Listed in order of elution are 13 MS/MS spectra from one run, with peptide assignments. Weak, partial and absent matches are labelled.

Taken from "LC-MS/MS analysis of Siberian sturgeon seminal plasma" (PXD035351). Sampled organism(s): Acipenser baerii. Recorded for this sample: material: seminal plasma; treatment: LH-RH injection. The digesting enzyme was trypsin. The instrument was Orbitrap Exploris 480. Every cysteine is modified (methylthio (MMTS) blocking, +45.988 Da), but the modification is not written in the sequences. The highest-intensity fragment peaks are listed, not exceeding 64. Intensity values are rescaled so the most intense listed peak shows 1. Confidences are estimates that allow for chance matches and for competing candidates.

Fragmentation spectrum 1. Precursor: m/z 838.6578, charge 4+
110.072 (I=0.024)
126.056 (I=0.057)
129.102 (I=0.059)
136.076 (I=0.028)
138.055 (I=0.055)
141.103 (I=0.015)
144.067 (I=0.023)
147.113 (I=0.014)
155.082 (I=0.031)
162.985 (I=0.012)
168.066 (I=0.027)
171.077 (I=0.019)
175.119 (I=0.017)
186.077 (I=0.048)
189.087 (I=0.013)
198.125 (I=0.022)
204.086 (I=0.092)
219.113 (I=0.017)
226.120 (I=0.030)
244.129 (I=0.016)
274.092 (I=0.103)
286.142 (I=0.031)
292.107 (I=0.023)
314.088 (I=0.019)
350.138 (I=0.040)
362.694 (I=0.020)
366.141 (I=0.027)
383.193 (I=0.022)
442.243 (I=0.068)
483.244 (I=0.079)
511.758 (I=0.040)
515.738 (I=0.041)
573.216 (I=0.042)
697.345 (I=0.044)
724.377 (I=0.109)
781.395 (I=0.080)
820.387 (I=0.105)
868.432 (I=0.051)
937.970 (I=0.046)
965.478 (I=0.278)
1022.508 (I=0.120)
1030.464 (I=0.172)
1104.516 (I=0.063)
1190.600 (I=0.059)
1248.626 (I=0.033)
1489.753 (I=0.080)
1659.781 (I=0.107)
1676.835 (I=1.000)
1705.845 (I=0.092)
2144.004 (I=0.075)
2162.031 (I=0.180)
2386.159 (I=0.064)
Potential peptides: {"GERGPGGSKGDIGPQGPTGPAGSSGPAGPSGPGGSPGPR": "30%", "GERGPGGSKGDIGPQGPTGPAGSSGPAGPSGPGGAP(ox)GPR": "25%"}
Assigned peaks, assuming the first:
175.119,y1
226.120,int(GPA)
286.142,int(GDI)
362.694,y8(2+)
383.193,int(DIGP)
483.244,y11(2+)
511.758,y12(2+)
697.345,b15(2+)
724.377,y8
781.395,y9
868.432,y10
965.478,y11
1022.508,y12
1190.600,y14
1248.626,b14-17
1705.845,b19
2144.004,b25-18
2162.031,b25

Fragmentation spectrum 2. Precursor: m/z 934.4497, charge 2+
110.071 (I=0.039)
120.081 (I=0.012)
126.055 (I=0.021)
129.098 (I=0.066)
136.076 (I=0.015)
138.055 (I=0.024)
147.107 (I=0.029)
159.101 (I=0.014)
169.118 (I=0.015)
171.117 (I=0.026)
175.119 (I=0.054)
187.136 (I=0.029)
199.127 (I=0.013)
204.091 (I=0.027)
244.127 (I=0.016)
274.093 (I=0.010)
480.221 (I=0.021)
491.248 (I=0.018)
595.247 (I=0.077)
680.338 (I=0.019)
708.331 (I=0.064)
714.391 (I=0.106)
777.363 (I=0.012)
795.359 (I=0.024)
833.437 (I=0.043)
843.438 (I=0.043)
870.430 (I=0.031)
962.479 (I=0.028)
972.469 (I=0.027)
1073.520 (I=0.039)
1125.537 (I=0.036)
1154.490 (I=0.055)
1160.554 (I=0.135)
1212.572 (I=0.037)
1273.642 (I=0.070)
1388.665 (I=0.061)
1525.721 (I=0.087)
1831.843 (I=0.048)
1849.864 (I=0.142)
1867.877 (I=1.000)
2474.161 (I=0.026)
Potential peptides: {"VAGDHDISTEEPGEQKR": "99%"}
Assigned peaks:
110.071,H immonium
175.119,y1
480.221,b5
595.247,b6
680.338,a7
708.331,b7
714.391,y6
777.363,b8-18
795.359,b8
843.438,y7
972.469,y8
1073.520,y9
1154.490,b11
1160.554,y10
1273.642,y11
1388.665,y12
1525.721,y13
1867.877,precursor

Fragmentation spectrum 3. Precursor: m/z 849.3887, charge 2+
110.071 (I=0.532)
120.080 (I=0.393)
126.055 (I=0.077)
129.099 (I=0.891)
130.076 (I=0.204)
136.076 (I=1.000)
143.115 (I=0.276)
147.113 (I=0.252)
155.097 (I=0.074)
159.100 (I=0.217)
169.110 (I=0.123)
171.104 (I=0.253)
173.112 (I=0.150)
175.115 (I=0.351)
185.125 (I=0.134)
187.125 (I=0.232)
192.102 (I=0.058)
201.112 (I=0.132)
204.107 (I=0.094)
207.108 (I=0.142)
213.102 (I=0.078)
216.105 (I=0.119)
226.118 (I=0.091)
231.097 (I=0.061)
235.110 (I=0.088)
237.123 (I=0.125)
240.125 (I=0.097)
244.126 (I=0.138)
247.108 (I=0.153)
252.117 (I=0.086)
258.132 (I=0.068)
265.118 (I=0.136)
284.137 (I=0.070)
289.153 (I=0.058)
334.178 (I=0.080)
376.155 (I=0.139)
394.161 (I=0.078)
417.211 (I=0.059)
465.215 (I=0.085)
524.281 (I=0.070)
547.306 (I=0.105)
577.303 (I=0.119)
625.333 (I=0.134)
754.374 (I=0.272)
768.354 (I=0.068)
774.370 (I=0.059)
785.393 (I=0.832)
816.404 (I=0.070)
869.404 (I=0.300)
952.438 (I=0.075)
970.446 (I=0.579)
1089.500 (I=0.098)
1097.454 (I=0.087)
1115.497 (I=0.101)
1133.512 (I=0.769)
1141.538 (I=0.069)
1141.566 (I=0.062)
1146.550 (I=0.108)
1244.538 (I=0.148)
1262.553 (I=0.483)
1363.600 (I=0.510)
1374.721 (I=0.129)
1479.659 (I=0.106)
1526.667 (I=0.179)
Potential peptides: {"AVYTEYTDETFTTR selected as M+1": "99%"}
Assigned peaks:
120.080,F immonium
136.076,Y immonium
143.115,a2
231.097,int(TE)
237.123,int(YT-28)
247.108,int(YT-18)
265.118,int(YT)
334.178,b3
394.161,int(YTE)
417.211,b4-18
524.281,y4
625.333,y5
754.374,y6
869.404,y7
952.438,y8-18
970.446,y8
1115.497,y9-18
1133.512,y9
1244.538,y10-18
1262.553,y10
1363.600,y11
1526.667,y12

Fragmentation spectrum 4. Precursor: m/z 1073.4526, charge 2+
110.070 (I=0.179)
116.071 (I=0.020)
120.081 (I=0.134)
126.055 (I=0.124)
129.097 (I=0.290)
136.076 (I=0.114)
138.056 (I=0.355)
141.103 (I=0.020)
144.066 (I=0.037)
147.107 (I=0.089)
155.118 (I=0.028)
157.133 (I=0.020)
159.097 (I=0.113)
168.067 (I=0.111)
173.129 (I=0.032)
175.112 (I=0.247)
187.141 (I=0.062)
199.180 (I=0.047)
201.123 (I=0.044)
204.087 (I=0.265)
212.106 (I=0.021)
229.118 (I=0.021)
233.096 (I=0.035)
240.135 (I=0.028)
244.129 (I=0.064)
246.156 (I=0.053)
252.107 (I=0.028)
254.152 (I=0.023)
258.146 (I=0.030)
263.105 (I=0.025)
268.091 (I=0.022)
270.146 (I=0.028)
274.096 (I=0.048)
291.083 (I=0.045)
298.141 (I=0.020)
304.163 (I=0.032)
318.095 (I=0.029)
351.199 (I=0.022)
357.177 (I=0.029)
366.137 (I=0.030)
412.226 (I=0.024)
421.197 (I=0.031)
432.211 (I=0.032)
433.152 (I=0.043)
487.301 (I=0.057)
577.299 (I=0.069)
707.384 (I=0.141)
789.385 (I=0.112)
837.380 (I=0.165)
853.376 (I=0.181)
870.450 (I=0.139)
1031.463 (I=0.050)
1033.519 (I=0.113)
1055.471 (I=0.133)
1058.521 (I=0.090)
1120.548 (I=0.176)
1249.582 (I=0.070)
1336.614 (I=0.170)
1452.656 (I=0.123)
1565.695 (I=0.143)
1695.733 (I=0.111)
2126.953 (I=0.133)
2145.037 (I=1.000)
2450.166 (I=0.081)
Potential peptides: {"SKCSENDSESYYGYAGALR": "90%"}
Assigned peaks:
136.076,Y immonium
487.301,y5
707.384,y7
870.450,y8
1033.519,y9
1120.548,y10
1249.582,y11
1336.614,y12
1565.695,y14

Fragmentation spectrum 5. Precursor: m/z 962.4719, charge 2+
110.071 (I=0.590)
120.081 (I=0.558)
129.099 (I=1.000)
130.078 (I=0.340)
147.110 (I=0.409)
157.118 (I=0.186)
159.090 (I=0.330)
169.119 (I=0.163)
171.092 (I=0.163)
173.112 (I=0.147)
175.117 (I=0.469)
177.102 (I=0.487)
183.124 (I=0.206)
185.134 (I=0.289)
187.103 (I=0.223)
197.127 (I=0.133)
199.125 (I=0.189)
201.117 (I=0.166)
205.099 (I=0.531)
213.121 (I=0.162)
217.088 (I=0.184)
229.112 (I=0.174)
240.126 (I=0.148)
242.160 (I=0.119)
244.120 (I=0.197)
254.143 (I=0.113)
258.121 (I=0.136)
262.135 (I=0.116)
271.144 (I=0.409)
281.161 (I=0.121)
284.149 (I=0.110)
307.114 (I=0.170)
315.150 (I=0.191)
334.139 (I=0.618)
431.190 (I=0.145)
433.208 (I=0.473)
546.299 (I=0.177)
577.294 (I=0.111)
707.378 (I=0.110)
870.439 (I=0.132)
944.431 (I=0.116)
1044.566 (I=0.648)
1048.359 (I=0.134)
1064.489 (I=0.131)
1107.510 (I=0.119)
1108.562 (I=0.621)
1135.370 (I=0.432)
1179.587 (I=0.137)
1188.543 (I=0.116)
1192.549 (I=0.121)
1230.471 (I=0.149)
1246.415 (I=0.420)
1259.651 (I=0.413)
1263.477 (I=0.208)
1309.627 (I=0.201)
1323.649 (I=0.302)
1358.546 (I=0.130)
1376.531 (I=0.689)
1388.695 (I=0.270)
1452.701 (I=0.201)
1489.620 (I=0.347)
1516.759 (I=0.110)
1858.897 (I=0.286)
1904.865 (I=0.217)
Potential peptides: {"GVNAQEGSAPWQVM(ox)LYR selected as M+2": "65%", "GVNAQEGSAPW(ox)QVMLYR selected as M+2": "10%"}
Assigned peaks, assuming the first:
159.090,W immonium
175.117,y1
271.144,b3
1044.566,y8-64
1108.562,y8
1179.587,y9
1259.651,y11-64
1323.649,y11
1388.695,y12-64
1452.701,y12
1516.759,y13-64

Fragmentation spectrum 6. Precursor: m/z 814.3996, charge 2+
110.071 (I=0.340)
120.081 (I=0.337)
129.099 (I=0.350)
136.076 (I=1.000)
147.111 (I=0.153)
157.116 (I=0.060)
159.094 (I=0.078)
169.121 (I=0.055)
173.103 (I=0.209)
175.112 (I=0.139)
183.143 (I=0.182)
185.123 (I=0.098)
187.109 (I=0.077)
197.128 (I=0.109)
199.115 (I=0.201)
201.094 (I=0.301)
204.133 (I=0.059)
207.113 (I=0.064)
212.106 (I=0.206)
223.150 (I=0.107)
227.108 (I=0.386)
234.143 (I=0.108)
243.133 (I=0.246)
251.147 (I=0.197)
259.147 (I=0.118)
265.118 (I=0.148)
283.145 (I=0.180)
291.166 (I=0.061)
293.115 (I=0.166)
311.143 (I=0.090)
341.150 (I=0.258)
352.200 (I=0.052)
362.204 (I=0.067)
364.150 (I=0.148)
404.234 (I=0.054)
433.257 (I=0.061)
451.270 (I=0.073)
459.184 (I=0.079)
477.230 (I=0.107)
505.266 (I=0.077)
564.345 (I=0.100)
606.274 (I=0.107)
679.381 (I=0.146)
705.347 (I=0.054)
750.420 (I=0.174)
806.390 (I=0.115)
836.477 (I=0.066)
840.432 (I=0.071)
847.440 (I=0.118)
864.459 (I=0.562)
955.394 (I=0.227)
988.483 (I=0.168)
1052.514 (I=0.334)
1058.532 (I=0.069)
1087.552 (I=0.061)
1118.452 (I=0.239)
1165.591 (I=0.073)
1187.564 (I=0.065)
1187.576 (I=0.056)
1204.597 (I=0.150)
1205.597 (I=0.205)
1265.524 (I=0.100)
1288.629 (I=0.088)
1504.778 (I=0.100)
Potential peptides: {"HLTVLDANPNEYEL": "99%"}
Assigned peaks:
110.071,H immonium
136.076,Y immonium
243.133,y2-18
251.147,b2
352.200,b3
433.257,b4-18
451.270,b4
564.345,b5
679.381,b6
750.420,b7
847.440,b8-17
864.459,b8
1058.532,b10-17
1187.564,b11-17
1204.597,b11
1205.597,b11 iso1

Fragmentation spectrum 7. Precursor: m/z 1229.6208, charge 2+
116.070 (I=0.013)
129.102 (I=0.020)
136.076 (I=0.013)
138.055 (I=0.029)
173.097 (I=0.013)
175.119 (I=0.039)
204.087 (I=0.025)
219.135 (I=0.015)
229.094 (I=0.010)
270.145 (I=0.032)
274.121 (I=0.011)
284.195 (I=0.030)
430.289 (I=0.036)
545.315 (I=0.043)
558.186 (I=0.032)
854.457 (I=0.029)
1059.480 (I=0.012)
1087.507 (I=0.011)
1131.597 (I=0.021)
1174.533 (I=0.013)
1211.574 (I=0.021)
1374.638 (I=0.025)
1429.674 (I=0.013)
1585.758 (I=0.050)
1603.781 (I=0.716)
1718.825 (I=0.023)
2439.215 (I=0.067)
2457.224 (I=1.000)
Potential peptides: {"VIAINVEDPEANAFNSIDDVRR selected as M+1": "90%"}
Assigned peaks:
175.119,y1
284.195,b3
430.289,y3
545.315,y4
854.457,b8
1087.507,y19(2+)
1585.758,y14-18
1603.781,y14
1718.825,y15
2457.224,precursor

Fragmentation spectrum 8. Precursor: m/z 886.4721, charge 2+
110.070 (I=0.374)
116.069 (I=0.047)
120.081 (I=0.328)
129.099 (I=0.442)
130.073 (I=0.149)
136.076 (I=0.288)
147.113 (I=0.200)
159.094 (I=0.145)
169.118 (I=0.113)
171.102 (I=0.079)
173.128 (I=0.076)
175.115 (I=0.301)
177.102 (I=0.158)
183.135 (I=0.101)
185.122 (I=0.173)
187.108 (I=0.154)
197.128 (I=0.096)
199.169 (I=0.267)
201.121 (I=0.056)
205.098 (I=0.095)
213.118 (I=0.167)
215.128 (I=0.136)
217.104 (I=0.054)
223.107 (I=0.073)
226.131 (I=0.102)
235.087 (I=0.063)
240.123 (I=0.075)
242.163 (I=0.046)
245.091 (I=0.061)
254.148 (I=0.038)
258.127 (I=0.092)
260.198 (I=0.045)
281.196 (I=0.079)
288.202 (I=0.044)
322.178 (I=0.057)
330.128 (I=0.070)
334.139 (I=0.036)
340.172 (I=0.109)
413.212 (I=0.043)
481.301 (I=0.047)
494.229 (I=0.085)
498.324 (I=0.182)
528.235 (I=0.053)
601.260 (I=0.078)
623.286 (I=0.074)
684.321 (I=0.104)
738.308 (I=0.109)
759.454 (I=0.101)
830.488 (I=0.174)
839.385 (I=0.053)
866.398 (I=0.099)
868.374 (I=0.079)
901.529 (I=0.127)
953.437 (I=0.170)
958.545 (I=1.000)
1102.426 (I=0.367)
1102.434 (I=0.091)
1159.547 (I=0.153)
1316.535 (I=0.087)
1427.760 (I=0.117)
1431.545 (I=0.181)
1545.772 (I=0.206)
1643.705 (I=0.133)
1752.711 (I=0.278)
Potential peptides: {"LIDGSDNVGAANFPIIR": "90%"}
Assigned peaks:
120.081,F immonium
288.202,y2
759.454,y6
830.488,y7
901.529,y8
958.545,y9
1545.772,y15

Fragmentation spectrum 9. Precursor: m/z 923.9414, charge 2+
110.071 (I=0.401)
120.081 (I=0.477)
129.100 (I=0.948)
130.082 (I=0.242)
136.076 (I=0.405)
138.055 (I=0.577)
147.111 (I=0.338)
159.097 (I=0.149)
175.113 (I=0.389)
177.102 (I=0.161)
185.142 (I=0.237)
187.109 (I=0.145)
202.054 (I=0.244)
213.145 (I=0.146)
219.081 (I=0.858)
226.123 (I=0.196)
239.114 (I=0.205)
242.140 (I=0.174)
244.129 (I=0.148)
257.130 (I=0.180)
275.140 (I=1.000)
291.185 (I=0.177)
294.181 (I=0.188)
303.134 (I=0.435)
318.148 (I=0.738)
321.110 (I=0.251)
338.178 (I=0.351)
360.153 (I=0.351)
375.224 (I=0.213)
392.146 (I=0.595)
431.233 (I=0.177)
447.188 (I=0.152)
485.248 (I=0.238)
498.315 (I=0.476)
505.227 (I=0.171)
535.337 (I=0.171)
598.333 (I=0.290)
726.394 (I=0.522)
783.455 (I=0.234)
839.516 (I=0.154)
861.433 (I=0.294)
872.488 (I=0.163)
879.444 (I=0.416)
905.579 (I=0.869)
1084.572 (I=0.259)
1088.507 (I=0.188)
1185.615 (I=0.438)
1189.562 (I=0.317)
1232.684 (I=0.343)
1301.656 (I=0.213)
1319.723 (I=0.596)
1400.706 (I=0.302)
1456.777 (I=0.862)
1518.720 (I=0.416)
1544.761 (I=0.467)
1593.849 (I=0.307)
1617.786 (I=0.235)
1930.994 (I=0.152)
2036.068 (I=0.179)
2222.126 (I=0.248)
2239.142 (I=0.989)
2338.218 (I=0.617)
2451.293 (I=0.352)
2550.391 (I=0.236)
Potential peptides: {"(+26)-EFGSSQTDADTFKLFK": "40%"}
Assigned peaks:
120.081,F immonium
147.111,y1
275.140,a2
294.181,y2
303.134,b2
360.153,b3
447.188,b4
1084.572,y9
1185.615,y10
1400.706,y12
1544.761,y14

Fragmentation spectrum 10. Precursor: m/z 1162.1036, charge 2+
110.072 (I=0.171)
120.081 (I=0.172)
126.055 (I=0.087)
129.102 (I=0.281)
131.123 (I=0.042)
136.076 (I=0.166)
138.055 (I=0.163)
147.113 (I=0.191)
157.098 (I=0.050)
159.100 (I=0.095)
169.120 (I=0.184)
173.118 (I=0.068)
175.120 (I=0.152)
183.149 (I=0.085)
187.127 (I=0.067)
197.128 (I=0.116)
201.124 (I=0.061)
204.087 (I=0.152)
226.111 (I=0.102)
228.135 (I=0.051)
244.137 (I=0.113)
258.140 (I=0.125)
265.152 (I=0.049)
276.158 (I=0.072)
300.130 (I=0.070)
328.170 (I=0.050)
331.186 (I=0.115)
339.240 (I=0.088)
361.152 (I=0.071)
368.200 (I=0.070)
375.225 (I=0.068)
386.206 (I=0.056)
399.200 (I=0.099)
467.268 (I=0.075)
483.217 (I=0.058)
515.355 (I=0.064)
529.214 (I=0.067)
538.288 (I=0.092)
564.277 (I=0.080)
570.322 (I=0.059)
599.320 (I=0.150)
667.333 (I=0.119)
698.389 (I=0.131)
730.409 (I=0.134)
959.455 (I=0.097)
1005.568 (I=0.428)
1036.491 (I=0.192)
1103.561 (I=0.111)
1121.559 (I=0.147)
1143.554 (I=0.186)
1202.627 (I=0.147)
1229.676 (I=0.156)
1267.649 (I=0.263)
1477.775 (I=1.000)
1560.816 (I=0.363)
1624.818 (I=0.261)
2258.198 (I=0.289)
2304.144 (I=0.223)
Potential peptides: {"VSLGQNVM(ox)PICLPLKEYVEK selected as M+1": "99%"}
Assigned peaks:
129.102,y1-18
136.076,Y immonium
147.113,y1
258.140,y2-18
276.158,y2
300.130,int(GQN)
339.240,int(PLK)
361.152,int(NVM(ox))
375.225,y3
386.206,int(SLGQ)
399.200,int(GQNV)
467.268,b5-18
538.288,y4
599.320,b6
667.333,y5
698.389,b7
1005.568,y8
1103.561,y19-17(2+)
1267.649,y10
1477.775,y12
1560.816,y13-64
1624.818,y13

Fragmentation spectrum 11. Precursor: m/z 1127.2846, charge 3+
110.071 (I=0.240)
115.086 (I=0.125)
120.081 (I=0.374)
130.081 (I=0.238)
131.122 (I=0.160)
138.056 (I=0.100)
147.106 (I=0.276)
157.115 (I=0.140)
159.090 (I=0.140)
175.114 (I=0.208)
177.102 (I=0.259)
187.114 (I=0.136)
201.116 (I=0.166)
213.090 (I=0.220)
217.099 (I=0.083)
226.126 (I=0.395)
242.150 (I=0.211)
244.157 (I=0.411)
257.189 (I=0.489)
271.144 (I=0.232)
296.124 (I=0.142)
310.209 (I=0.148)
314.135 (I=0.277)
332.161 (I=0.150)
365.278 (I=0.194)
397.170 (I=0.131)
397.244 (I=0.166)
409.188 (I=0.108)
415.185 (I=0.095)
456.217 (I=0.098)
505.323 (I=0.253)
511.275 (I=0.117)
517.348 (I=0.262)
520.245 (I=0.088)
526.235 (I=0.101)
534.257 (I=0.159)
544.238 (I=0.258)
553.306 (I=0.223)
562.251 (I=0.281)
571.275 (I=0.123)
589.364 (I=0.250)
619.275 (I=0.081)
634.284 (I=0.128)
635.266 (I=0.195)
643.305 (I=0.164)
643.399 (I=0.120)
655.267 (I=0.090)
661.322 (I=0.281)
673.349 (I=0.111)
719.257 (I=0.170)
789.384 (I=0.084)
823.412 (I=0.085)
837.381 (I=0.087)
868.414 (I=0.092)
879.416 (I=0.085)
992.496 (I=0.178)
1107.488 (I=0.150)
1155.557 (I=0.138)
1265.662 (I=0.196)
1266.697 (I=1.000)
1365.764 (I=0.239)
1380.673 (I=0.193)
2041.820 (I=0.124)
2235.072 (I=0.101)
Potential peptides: {"SLSDAPVLIETTPTPIYTLVPVTMQHANIKK selected as M+2": "60%"}
Assigned peaks:
110.071,H immonium
456.217,b5-18
571.275,b6
1266.697,y11
1365.764,y12

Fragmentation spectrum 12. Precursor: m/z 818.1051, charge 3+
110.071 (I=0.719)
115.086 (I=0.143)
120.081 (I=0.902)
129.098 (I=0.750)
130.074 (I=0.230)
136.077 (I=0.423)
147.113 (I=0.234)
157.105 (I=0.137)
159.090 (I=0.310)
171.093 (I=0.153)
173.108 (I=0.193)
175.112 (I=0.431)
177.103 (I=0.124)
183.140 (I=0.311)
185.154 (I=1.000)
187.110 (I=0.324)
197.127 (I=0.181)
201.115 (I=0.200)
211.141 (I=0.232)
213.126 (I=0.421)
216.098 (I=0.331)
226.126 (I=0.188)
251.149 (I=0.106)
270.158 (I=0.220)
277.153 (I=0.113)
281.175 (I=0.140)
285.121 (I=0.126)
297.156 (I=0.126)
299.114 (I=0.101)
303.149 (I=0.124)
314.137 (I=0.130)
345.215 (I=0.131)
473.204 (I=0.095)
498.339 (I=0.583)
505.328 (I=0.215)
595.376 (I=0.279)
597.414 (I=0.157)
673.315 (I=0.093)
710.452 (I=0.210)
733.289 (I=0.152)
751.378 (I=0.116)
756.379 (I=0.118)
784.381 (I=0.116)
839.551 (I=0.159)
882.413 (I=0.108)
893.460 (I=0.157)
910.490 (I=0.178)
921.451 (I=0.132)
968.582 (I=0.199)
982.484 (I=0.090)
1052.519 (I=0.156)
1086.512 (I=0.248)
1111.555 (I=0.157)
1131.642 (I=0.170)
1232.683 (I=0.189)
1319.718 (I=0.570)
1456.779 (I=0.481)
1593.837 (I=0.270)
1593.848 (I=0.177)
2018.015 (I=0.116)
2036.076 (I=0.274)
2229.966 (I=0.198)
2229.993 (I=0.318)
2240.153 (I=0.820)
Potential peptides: {"LVGFSQNLHHSTYEELVPLIR": "99%"}
Assigned peaks:
110.071,H immonium
120.081,F immonium
136.077,Y immonium
498.339,y4
597.414,y5
839.551,y7
968.582,y8
1111.555,y19-18(2+)
1131.642,y9
1232.683,y10
1319.718,y11
1456.779,y12
1593.837,y13
2018.015,y17-18
2036.076,y17
2240.153,y19

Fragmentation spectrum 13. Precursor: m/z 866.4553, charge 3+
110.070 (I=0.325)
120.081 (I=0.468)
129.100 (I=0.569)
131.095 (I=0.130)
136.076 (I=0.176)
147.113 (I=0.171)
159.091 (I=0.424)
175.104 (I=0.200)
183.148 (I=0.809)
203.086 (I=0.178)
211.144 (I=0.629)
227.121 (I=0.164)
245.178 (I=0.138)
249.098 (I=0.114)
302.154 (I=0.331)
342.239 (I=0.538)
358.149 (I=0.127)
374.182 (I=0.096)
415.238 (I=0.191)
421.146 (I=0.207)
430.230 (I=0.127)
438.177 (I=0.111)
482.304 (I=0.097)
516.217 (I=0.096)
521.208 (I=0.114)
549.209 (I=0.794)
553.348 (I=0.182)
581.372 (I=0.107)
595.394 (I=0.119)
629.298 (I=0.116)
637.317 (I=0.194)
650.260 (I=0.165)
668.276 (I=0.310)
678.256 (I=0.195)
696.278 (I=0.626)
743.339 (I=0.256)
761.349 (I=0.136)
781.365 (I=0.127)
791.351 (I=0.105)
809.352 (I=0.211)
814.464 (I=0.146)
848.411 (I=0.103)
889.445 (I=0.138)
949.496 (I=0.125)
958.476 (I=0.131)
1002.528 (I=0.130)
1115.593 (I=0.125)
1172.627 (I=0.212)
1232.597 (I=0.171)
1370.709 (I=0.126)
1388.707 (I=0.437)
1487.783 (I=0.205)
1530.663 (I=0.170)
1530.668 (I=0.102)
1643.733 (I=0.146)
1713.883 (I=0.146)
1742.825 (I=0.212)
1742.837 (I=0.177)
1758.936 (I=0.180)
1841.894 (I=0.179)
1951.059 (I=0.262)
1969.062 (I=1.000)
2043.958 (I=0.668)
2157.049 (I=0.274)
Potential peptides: {"SAGWNIPIGTLVSEGILKW(ox)EGPEK": "75%"}
Assigned peaks:
147.113,y1
159.091,W immonium
358.149,int(GWN)
430.230,y4
516.217,b5
629.298,b6
743.339,y6-18
761.349,y6
889.445,y7
1002.528,y8
1115.593,y9
1172.627,y10
1370.709,y12-18
1388.707,y12
1487.783,y13
1758.936,y16
1951.059,y18-18
1969.062,y18